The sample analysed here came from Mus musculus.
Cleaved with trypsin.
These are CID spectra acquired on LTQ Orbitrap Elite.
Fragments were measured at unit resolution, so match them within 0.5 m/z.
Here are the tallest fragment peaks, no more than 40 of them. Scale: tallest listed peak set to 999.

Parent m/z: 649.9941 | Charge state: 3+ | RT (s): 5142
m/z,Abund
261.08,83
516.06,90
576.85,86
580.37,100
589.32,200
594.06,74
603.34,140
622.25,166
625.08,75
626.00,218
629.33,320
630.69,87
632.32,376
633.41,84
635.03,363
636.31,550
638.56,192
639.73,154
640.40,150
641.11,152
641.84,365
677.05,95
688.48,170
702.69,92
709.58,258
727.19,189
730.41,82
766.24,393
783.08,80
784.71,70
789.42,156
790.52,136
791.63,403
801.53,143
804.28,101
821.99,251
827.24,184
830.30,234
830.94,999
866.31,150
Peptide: [Carbamidomethyl]-C[Carbamidomethyl]AELEEELKTVTNNLK
Conf.: 75%
Lower-ranked matches: C[Carbamidomethyl]AE[Carbamidomethyl]LEEELKTVTNNLK [5%]
Precursor neutral mass: 1946.960 Da
Fragment annotation under the best match:
mz,ion
261.08,a2
516.06,y9++
580.37,y10++ or b9++
589.32,y5
630.69,b10++
688.48,y6
709.58,y12++
766.24,y13++
789.42,y7 or b6
830.94,y14++
866.31,y15++